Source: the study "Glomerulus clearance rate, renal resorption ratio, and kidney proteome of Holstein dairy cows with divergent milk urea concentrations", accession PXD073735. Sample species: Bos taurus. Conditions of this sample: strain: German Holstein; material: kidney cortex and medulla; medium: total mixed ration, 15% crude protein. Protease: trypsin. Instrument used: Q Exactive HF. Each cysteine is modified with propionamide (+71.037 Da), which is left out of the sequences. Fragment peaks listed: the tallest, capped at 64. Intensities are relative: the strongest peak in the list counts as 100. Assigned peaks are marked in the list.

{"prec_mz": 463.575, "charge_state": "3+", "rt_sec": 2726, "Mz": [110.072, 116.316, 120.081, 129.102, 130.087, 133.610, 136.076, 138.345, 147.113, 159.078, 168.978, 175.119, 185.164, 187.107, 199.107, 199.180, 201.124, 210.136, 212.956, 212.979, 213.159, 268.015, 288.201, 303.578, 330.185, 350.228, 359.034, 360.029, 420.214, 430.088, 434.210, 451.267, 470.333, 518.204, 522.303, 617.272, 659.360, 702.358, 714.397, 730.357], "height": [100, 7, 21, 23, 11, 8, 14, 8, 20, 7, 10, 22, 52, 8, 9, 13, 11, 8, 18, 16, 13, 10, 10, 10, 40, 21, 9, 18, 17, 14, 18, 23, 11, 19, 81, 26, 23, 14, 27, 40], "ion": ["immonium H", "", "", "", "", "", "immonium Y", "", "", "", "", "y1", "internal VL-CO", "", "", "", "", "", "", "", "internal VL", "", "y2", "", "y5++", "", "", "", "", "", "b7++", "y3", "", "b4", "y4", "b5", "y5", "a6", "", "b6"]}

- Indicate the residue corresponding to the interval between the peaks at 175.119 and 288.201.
  Observed difference: 113.082. Matching residue: leucine or isoleucine (L/I). Residue mass: 113.084.

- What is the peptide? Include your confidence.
  MDRDVLHAYLR (99%)

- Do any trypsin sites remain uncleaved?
  1, C-terminal to R3.

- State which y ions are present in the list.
  y1, y2, y3, y4 and y5.